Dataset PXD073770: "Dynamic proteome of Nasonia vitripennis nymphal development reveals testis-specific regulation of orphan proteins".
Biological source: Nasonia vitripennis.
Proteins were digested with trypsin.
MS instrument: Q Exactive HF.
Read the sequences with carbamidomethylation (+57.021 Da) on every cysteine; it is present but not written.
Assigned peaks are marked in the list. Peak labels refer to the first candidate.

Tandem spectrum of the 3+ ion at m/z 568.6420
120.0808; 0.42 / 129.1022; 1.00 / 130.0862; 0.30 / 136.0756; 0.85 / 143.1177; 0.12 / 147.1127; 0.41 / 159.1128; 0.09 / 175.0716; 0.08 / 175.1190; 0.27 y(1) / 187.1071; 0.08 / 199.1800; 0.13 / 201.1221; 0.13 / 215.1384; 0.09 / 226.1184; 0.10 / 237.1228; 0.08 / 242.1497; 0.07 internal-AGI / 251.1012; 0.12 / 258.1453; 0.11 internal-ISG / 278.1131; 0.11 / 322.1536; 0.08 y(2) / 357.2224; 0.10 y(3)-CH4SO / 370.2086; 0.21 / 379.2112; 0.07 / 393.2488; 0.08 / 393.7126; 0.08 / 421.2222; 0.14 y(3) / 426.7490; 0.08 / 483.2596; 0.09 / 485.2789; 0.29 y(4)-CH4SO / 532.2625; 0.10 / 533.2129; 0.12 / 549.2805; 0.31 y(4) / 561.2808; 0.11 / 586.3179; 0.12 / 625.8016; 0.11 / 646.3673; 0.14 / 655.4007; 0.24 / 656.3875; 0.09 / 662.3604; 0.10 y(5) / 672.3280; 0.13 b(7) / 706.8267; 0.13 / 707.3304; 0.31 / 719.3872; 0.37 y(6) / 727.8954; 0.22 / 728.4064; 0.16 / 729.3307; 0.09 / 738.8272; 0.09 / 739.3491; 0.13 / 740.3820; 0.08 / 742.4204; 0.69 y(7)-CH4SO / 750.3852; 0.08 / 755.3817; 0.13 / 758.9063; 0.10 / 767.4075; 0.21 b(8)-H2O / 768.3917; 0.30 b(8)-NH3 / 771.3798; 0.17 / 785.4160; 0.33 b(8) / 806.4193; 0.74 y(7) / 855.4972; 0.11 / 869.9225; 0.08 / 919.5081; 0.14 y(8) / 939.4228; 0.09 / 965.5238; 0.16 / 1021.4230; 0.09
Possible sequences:
  QATKDAGIISGLQVM[Oxidation]R, secure, 99%
Mods: oxidation on M15
Molecular formula: C71H126N22O24S
Calculated monoisotopic mass: 1702.9036 Da
Precursor error: +0.3 ppm
Cleavages seen: 9 of 15
Protein match: Delta-aminolevulinic acid dehydratase (100120866, A0A7M7G5S9)
Neutral mass: 1702.904 Da
Order not fixed by the main ion series: Q1-G7